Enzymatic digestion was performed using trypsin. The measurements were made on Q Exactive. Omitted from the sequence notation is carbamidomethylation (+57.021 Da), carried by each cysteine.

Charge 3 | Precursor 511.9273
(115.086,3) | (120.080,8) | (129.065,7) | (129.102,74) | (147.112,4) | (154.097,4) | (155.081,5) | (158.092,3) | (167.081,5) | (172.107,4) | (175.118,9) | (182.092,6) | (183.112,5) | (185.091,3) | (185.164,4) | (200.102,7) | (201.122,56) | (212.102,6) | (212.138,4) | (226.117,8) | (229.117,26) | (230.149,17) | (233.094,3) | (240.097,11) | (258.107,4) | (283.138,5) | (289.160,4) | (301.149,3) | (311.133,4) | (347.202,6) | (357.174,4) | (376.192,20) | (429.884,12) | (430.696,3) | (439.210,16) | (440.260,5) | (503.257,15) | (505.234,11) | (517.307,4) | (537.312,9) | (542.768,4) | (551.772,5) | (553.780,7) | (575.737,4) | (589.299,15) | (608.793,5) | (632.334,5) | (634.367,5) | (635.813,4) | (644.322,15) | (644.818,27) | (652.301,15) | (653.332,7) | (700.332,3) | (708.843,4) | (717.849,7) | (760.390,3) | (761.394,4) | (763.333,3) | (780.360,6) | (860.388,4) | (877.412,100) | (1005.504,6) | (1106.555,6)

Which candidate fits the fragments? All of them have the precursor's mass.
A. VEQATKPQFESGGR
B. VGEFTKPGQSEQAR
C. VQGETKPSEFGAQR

Choice A (VEQATKPQFESGGR). Count of matched b and y ions: 17 for A, 4 for B and 2 for C.

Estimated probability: 99%
Peaks accounted for:
- Imm-F, 120.08
- y(1)-17, 158.09
- internal-QA-28, 172.11
- y(1), 175.12
- internal-QA, 200.10
- a(2), 201.12
- internal-TK-18, 212.14
- internal-PQ, 226.12
- b(2), 229.12
- internal-TK, 230.15
- internal-EQ-18, 240.10
- internal-EQ, 258.11
- internal-QAT-18, 283.14
- y(3), 289.16
- internal-QAT, 301.15
- b(3), 357.17
- y(4), 376.19
- y(8)-17^2, 430.70
- y(8)^2, 439.21
- y(9)^2, 503.26
- y(5), 505.23
- y(10)^2, 553.78
- y(11)^2, 589.30
- y(12)-18^2, 644.32
- y(12)-17^2, 644.82
- y(6), 652.30
- y(12)^2, 653.33
- y(13)-18^2, 708.84
- y(13)^2, 717.85
- y(7)-17, 763.33
- y(7), 780.36
- y(8)-17, 860.39
- y(8), 877.41
- y(9), 1005.50
- y(10), 1106.56